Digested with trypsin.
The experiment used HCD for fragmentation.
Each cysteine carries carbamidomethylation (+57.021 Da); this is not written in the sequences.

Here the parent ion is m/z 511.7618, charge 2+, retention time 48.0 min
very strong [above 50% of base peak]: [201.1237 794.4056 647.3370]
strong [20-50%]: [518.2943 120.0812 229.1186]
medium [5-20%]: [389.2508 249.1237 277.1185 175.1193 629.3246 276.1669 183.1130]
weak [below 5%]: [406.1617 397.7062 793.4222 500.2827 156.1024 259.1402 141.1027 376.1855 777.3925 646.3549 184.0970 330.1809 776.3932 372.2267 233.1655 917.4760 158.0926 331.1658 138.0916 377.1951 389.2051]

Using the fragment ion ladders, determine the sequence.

The precursor m/z of 511.7618 at charge 2+ translates to a neutral mass of 1021.509 Da.

The y series goes from the C-terminus, and its starting value is water plus a proton (19.018):
y1 175.1193: +156.1015 = R
y2 276.1669: +101.0476 = T
y3 389.2508: +113.0839 = L/I
y4 518.2943: +129.0435 = E
y5 647.3370: +129.0427 = a mass that would fit E
y6 794.4056: +147.0686 = F
What remains between the final y ion and the whole peptide (MH+)? 228.11 = tentatively D + L/I, or E + V, or M + P, order unknown

Series: b; read from: N-terminus; start: a proton (1.007):
b2 229.1186: +228.1113 = tentatively D + L/I, or E + V, or M + P, order unknown
b3 376.1855: +147.0669 = F

Putting the steps together: (228.1113 Da)F(129.0427 Da)ELTR. This is not a full sequence. Mass does not tell L from I, so L stands for either.

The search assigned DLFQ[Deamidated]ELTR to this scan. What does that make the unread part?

228.1113 Da is DL, whose residues add up to 228.111.
129.0427 Da is Q[Deamidated], whose residues add up to 129.043.
Peptide mass: 1021.508 Da (calculated).

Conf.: 99%
Peaks accounted for:
ion	m/z
imm(F)	120.0812
y1-NH3	158.0926
y1	175.1193
a2	201.1237
b2	229.1186
internal FQ[Deamidated]-CO	249.1237
y2-NH3	259.1402
y2	276.1669
internal FQ[Deamidated]	277.1185
y3-NH3	372.2267
b3	376.1855
y3	389.2508
y6^2	397.7062
internal FQ[Deamidated]E	406.1617
y4-H2O	500.2827
y4	518.2943
y5-H2O	629.3246
y5	647.3370
y6-H2O	776.3932
y6	794.4056